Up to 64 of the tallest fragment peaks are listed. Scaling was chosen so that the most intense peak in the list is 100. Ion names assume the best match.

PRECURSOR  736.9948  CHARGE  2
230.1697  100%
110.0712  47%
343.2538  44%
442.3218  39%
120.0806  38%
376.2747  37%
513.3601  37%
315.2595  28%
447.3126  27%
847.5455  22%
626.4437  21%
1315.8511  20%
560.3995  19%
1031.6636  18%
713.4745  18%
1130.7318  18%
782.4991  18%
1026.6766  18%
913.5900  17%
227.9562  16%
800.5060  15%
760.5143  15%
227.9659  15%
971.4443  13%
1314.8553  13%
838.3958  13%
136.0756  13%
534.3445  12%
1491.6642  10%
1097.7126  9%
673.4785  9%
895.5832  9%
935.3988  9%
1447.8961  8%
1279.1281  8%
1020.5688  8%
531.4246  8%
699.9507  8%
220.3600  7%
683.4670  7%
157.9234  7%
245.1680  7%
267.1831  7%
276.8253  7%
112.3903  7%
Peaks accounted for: 376.2747 [y1 +K(+229.16)], 447.3126 [y2 +A], 560.3995 [y3 +L], 673.4785 [y4 +L], 760.5143 [y5 +S], 847.5455 [y6 +S], 1031.6636 [y8 +AL], 1130.7318 [y9 +V], 343.2538 [b1 +(+229.16)-L], 442.3218 [b2 +V], 513.3601 [b3 +A], 626.4437 [b4 +L], 713.4745 [b5 +S], 800.5060 [b6 +S], 913.5900 [b7 +L], 1026.6766 [b8 +L], 1097.7126 [b9 +A], 782.4991 [b6-H2O], 895.5832 [b7-H2O], 315.2595 [a1], 230.1697 [intact tag]
Best hit: (+229.16)-LVALSSLLAK(+229.16)
Conf.: 0.99
Modified residues: a TMT 6/10/11-plex tag on the N-terminus and a TMT 6/10/11-plex tag on K10
Precursor mass error: +0.5 ppm
Matched intensity: 64%
Cleavages seen: 9 of 9
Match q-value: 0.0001
Observed mass: 1471.975 Da

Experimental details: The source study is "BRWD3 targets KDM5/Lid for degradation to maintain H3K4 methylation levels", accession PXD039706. Species: Drosophila melanogaster. Sample details: material: embryos; time: 18-24 h after egg laying; extract: anti-HA immunoprecipitation; mixed conditions: BRWD3-HA IP and Oregon-R control IP, 3 replicates each. enzyme=trypsin. The fragmentation method was HCD, and the measurements were made on Orbitrap Fusion.